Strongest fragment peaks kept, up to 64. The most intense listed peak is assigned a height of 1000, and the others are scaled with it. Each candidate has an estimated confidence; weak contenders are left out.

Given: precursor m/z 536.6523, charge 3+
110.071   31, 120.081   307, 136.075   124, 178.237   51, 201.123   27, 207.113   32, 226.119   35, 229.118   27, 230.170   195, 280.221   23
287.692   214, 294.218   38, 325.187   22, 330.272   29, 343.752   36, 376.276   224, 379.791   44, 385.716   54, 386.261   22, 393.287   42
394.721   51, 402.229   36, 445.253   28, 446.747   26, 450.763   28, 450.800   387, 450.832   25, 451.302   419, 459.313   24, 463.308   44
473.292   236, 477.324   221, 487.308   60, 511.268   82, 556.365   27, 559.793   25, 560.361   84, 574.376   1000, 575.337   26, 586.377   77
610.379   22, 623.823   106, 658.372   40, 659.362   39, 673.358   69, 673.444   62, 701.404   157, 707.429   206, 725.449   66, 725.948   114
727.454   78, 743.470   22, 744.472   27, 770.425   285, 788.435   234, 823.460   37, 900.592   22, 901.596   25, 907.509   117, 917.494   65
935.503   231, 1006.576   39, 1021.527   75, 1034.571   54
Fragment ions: 376.276 -> y1 +K[TMT6plex], 477.324 -> y2 +T, 574.376 -> y3 +P, 287.692 -> y3++, 673.444 -> y4 +V, 473.292 -> b2 +K[TMT6plex]D, 586.377 -> b3 +I, 701.404 -> b4 +D, 788.435 -> b5 +S, 394.721 -> b5++, 935.503 -> b6 +F, 1034.571 -> b7 +V, 459.313 -> y2-H2O, 556.365 -> y3-H2O, 770.425 -> b5-H2O, 385.716 -> b5-H2O++, 917.494 -> b6-H2O, 330.272 -> a1, 907.509 -> a6, 1006.576 -> a7, 201.123 -> internal DI-CO, 229.118 -> internal DI, 120.081 -> immonium F, 230.170 -> whole tag
Assignment: K[TMT6plex]DIDSFVPTK[TMT6plex]
Assignment confidence: fairly confident, 95%
PTMs: a TMT 6/10/11-plex tag on K1 and a TMT 6/10/11-plex tag on K10 | Elemental formula: C68[13C]8H124N14[15N]2O21 | Calculated mass: 1606.9336 Da | Precursor error: +0.9 ppm | Backbone bonds with an ion: 8 of 9 | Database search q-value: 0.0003 | Protein: Acetyltransferase component of pyruvate dehydrogenase complex (DLAT, A0ABI7ZC99) | Order not fixed by the main ion series: K1-D2

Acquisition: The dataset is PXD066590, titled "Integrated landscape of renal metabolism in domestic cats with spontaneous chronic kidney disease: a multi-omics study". Organism: Felis catus. The sample: material: kidney medulla. The proteins were cleaved with trypsin. MS used: Orbitrap Fusion Lumos.